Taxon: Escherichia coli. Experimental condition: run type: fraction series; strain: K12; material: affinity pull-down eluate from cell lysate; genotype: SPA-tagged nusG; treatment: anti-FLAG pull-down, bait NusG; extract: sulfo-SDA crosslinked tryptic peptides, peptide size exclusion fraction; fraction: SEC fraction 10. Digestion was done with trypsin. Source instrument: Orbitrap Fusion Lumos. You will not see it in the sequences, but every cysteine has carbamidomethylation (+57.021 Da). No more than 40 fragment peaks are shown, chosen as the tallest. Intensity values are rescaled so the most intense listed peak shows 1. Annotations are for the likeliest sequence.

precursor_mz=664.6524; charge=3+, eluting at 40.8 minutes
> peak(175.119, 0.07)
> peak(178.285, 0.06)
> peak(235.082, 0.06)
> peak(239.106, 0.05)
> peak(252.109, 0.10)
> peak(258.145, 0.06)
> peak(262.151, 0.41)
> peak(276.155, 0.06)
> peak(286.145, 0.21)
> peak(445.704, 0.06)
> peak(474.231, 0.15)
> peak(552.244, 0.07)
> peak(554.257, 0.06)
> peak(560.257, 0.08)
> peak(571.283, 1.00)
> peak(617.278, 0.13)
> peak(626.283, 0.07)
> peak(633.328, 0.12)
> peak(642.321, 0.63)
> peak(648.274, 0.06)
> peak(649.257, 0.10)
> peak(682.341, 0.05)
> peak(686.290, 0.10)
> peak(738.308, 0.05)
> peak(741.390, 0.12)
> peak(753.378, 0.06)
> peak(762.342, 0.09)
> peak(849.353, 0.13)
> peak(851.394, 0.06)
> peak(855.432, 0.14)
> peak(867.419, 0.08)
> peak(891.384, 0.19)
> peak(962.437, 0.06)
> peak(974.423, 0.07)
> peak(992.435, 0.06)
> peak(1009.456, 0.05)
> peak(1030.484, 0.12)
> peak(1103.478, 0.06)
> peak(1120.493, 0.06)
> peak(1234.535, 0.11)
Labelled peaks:
  175.119 y1
  262.151 y2
  474.231 y4
  571.283 y5
  286.145 y5 2+
  642.321 y6
  741.390 y7
  855.432 y8
  1009.456 b9
  626.283 b11 2+
  554.257 y5-NH3
  648.274 b6-H2O
  649.257 b6-NH3
  762.342 b7-NH3
  891.384 b8-NH3
  445.704 b8-H2O 2+
  992.435 b9-NH3
  1120.493 b10-NH3
  560.257 b10-H2O 2+
  1234.535 b11-NH3
  617.278 b11-H2O 2+
Candidate: QGDDLHIETQNVAPPDSR
Assignment confidence: 90%
Other candidates: none
Formula: C82H130N26O32; Theoretical neutral mass: 1990.9344 Da; Precursor mass error: +0.5 ppm; Intensity explained: 73%; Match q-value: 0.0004; Protein: Zinc chaperone YeiR (yeiR, P33030); Organism: Escherichia coli; Residues whose order the peaks leave open: Q1-T9, P15-D16